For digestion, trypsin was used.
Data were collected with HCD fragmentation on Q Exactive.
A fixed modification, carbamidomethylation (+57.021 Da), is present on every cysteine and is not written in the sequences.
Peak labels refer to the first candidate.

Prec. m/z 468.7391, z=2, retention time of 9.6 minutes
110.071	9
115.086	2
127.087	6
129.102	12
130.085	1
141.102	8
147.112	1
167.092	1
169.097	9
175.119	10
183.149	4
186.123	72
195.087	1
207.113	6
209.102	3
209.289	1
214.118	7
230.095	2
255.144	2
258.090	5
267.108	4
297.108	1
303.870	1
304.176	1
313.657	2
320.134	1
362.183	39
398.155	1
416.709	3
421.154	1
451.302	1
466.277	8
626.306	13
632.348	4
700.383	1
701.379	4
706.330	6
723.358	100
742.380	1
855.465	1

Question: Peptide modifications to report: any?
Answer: None to report.

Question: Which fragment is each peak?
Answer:
ion	m/z
y1 +R	175.119
y3 +YK	466.277
y4 +C	626.306
y4++	313.657
y5 +P	723.358
y5++	362.183
b2 +NV	214.118
y5-NH3	706.330
a2	186.123
internal PC-CO	230.095
internal PC	258.090
internal PCY	421.154

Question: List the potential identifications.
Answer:
  NVPCYKR [highly likely, 90%]